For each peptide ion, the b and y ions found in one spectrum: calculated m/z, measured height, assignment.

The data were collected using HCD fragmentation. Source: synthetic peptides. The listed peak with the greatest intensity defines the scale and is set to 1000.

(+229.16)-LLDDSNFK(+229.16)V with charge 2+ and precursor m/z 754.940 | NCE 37
343.254 [1000] <b1>,
686.392 [940] <b4>,
571.365 [840] <b3>,
823.488 [650] <y5>,
475.344 [440] <y2>,
938.514 [440] <y6>,
696.400 [410] <b8 2+>,
456.338 [400] <b2>,
1166.625 [370] <y8>,
1053.541 [300] <y7>,
622.413 [270] <y3>,
887.467 [270] <b6>,
1034.536 [180] <b7>,
736.456 [150] <y4>,
773.424 [140] <b5>

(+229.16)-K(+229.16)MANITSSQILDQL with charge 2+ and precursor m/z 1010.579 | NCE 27
881.003 [1000] <b12 2+>,
766.947 [920] <b10 2+>,
710.405 [700] <b9 2+>,
945.032 [530] <b13 2+>,
823.489 [520] <b11 2+>,
1016.633 [80] <b5>,
260.160 [70] <y2>,
1117.680 [60] <b6>,
1419.803 [60] <b9>,
488.271 [50] <y4>,
601.356 [50] <y5>,
646.376 [50] <b8 2+>,
1532.887 [50] <b10>,
375.187 [40] <y3>,
587.428 [40] <b1>,
903.549 [40] <b4>,
1204.712 [40] <b7>,
1291.744 [40] <b8>,
602.860 [30] <b7 2+>,
789.506 [30] <b3>,
718.469 [20] <b2>,
729.414 [20] <y6>,
1645.971 [20] <b11>,
1760.998 [20] <b12>

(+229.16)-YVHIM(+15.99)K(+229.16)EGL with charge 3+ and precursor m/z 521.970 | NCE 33
315.184 [1000] <b3 2+>,
629.361 [810] <b3>,
492.302 [650] <b2>,
675.424 [300] <y4>,
371.726 [260] <b4 2+>,
822.459 [210] <y5>,
445.244 [200] <b5 2+>,
393.234 [100] <b1>,
468.275 [100] <y6 2+>,
536.805 [60] <y7 2+>,
742.445 [50] <b4>,
935.543 [40] <y6>,
132.102 [30] <y1>,
189.123 [30] <y2>,
411.733 [30] <y5 2+>,
318.166 [20] <y3>,
586.339 [20] <y8 2+>

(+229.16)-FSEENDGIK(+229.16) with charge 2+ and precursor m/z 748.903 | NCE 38
546.381 [1000] <y3>,
376.276 [900] <y1>,
377.239 [480] <b1>,
951.426 [420] <b6>,
593.313 [180] <b3>,
464.271 [170] <b2>,
722.356 [160] <b4>,
1008.447 [140] <b7>,
1121.531 [130] <b8>,
1120.568 [120] <y8>,
775.451 [110] <y5>,
661.408 [90] <y4>,
489.360 [80] <y2>,
836.399 [70] <b5>,
904.494 [70] <y6>,
1033.536 [40] <y7>

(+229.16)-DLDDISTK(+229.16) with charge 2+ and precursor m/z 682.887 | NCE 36
688.335 [1000] <b4>,
677.440 [570] <y4>,
573.308 [500] <b3>,
564.355 [390] <y3>,
345.197 [380] <b1>,
792.466 [370] <y5>,
376.276 [250] <y1>,
801.419 [240] <b5>,
1020.577 [200] <y7>,
477.323 [160] <y2>,
888.451 [150] <b6>,
907.493 [150] <y6>,
458.281 [110] <b2>,
989.499 [60] <b7>

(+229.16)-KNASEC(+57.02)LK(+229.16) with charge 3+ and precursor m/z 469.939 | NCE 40
376.276 [1000] <y1>,
472.308 [560] <b2>,
489.360 [460] <y2>,
649.390 [260] <y3>,
543.345 [220] <b3>,
630.377 [110] <b4>,
778.433 [70] <y4>,
759.420 [60] <b5>,
236.658 [30] <b2 2+>,
272.176 [30] <b3 2+>,
865.465 [30] <y5>,
325.199 [20] <y3 2+>

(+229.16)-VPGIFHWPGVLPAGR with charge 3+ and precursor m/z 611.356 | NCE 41
766.457 [1000] <y8>,
743.465 [750] <b5>,
329.239 [700] <b1>,
596.397 [670] <b4>,
400.230 [270] <y4>,
483.313 [220] <b3>,
669.404 [160] <y7>,
175.119 [100] <y1>,
513.314 [100] <y5>,
952.536 [80] <y9>,
440.766 [70] <b6 2+>,
880.524 [60] <b6>,
612.383 [50] <y6>,
232.140 [20] <y2>,
383.732 [20] <y8 2+>,
533.805 [20] <b7 2+>,
303.178 [10] <y3>,
426.291 [10] <b2>,
1089.595 [10] <y10>

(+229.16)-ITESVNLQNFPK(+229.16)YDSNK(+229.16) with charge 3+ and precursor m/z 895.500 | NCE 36
655.379 [1000] <y7 2+>,
873.488 [940] <b6>,
577.351 [830] <y3>,
1309.752 [830] <y7>,
343.254 [550] <b1>,
1228.673 [510] <b9>,
759.445 [480] <b5>,
660.377 [470] <b4>,
986.572 [440] <b7>,
573.345 [410] <b3>,
1054.575 [400] <b14 2+>,
855.441 [370] <y5>,
728.914 [340] <y8 2+>,
1171.623 [320] <y16 2+>,
376.276 [310] <y1>,
1114.631 [290] <b8>,
692.378 [270] <y4>,
1375.742 [270] <b10>,
785.935 [260] <y9 2+>,
915.530 [230] <b12 2+>,
444.302 [210] <b2>,
1056.578 [200] <y14 2+>,
963.528 [180] <y12 2+>,
849.964 [170] <y10 2+>,
1456.820 [140] <y8>,
906.506 [130] <y11 2+>,
1212.699 [130] <y6>,
1570.863 [130] <y9>,
490.319 [100] <y2>,
1121.099 [100] <y15 2+>,
1013.062 [90] <y13 2+>,
997.062 [80] <b13 2+>,
1155.113 [80] <b16 2+>,
1698.922 [50] <y10>,
606.853 [40] <y6 2+>,
1098.091 [30] <b15 2+>

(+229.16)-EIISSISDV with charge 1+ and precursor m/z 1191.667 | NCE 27
585.381 [1000] <b3>,
872.529 [910] <b6>,
1074.588 [910] <b8>,
759.445 [720] <b5>,
472.297 [590] <b2>,
672.413 [520] <b4>,
959.561 [450] <b7>,
359.213 [270] <b1>,
833.461 [20] <y8>

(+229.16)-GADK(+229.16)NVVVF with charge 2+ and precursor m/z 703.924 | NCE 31
571.850 [1000] <b7 2+>,
621.385 [590] <b8 2+>,
522.316 [520] <b6 2+>,
472.782 [140] <b5 2+>,
473.256 [120] <b3>,
934.592 [40] <y6>,
415.760 [20] <b4 2+>,
265.155 [10] <y2>,
287.192 [10] <b1>,
1043.625 [10] <b6>,
1142.693 [10] <b7>

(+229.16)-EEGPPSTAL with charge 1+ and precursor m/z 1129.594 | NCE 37
488.255 [1000] <b2>,
545.277 [930] <b3>,
359.213 [730] <b1>,
585.324 [510] <y6>,
642.330 [480] <b4>,
826.414 [180] <b6>,
927.462 [130] <b7>,
998.499 [90] <b8>,
739.382 [40] <b5>,
304.187 [10] <y3>,
771.388 [10] <y8>

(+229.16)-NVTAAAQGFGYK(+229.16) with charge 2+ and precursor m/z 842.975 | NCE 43
344.213 [1000] <b1>,
544.329 [430] <b3>,
443.282 [360] <b2>,
615.366 [310] <b4>,
376.276 [210] <y1>,
686.403 [200] <b5>,
596.361 [100] <y3>,
757.441 [70] <b6>,
539.339 [60] <y2>,
800.450 [50] <y5>,
743.429 [30] <y4>,
885.499 [20] <b7>,
942.521 [20] <b8>,
999.546 [20] <y7>,
928.509 [10] <y6>